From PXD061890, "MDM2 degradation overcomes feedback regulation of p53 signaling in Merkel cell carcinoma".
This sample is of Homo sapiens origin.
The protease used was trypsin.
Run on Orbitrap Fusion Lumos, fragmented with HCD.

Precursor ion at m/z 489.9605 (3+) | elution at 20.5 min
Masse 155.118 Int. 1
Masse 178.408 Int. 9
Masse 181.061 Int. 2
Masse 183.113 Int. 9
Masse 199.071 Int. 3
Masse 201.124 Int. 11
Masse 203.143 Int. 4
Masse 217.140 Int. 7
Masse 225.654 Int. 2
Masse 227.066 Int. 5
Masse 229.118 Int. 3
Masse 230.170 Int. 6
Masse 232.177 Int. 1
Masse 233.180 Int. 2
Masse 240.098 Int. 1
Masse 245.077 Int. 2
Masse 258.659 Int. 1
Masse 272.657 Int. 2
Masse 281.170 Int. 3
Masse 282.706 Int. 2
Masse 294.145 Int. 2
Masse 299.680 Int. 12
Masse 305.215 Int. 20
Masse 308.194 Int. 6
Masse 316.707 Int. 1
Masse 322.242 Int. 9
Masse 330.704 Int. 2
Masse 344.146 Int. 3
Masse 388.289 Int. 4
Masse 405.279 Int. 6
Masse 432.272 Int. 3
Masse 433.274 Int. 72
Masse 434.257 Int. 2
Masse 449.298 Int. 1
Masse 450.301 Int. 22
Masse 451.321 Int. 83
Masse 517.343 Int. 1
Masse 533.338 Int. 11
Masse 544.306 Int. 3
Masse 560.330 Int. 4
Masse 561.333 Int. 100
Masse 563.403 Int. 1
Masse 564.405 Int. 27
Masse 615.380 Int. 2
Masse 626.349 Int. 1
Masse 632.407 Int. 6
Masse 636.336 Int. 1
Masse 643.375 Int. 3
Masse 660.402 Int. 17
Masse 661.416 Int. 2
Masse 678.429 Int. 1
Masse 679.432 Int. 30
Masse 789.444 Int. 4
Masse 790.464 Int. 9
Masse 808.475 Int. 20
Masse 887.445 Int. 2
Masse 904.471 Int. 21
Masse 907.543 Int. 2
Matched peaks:
451.321  y1
564.405  y2
282.706  y2++
679.432  y3
808.475  y4
907.543  y5
433.274  b1
561.333  b2
660.402  b3
789.444  b4
904.471  b5
661.416  y3-H2O
790.464  y4-H2O
544.306  b2-NH3
643.375  b3-NH3
887.445  b5-NH3
405.279  a1
533.338  a2
632.407  a3
201.124  VE-CO internal
227.066  ED-H2O internal
229.118  VE internal
245.077  ED internal
344.146  VED internal
305.215  cleaved tag
Match: [TMTpro]-QQVEDLK[TMTpro]
ID confidence: 0.99
Molecular formula: C52[13C]14H112N12[15N]4O20; Intensity explained: 78%; Backbone bonds with an ion: 6 of 6; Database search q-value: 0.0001; Neutral mass: 1466.860 Da; Residues the ladder does not order: none